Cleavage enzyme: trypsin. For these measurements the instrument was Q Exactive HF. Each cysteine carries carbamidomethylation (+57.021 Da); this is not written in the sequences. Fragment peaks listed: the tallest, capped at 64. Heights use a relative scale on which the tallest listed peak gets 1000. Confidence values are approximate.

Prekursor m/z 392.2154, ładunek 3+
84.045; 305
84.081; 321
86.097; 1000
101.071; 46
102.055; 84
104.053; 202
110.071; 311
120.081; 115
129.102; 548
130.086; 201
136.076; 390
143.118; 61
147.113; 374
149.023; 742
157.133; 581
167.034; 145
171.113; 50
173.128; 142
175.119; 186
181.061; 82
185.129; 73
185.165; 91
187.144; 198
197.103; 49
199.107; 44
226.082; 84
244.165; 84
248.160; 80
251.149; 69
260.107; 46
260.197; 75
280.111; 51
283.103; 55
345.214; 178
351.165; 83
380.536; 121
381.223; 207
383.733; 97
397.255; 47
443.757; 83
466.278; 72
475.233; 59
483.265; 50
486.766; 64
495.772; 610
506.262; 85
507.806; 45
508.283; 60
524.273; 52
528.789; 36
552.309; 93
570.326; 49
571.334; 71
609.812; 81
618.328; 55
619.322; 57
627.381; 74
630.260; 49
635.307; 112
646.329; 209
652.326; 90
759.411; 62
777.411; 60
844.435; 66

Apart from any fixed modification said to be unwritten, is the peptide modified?
No, none to report.

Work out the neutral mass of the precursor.
Applying (m/z − 1.00728) × 3 yields 1173.624 Da.

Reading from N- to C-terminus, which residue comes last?
K = lysine.

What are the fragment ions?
{"147.113": "y1", "260.197": "y2", "397.255": "y3", "381.223": "y6^2", "466.278": "y8^2", "129.102": "y1-H2O", "130.086": "y1-NH3", "226.082": "b2-H2O", "283.103": "b3-H2O", "102.055": "a1", "84.045": "imm E-H2O", "84.081": "imm K-NH3", "86.097": "imm L/I", "110.071": "imm H"}

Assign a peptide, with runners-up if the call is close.
ENGIHNIHIK
Chance of being right: 0.99
Not ruled out: none in contention

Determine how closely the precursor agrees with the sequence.
The computed m/z is 392.2158; the error is therefore -0.9 ppm.